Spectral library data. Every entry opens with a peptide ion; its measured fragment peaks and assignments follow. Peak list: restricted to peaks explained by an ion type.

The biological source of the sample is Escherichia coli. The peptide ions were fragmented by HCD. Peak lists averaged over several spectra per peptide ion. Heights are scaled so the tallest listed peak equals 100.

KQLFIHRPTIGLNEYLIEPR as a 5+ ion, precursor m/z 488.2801
175.120	40	y1
240.136	7	b2-NH3
255.147	18	y2-NH3
257.655	6	y4²⁺
272.174	100	y2
383.207	7	y3-H2O
401.218	24	y3
431.264	6	b11³⁺
506.972	17	b13³⁺
514.302	84	y4
549.988	9	b14³⁺
617.878	6	b10²⁺
627.388	45	y5
637.880	8	b11-NH3²⁺
646.391	39	b11²⁺
702.933	41	b12²⁺
759.955	56	b13²⁺
906.010	8	b15²⁺
Confidence: 99%

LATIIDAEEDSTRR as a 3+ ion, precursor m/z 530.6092
112.087	8	immonium R-NH3
157.133	74	a2
158.092	8	y1-NH3
175.119	100	y1
185.128	54	b2
260.153	15	y4²⁺
268.165	31	b3-H2O
286.176	19	b3
300.155	3	int. IDA
381.249	6	b4-H2O
382.188	10	y6²⁺
482.227	71	y8²⁺
502.273	6	y4-NH3
519.300	21	y4
539.741	39	y9²⁺
596.283	87	y10²⁺
617.300	5	y5-NH3
634.327	4	y5
652.825	31	y11²⁺
694.344	5	y12-H2O²⁺
703.348	73	y12²⁺
729.862	13	y13-H2O²⁺
738.868	35	y13²⁺
746.340	7	y6-NH3
946.419	10	y8-NH3
1061.450	14	y9-NH3
1174.532	7	y10-NH3
Confidence: 99%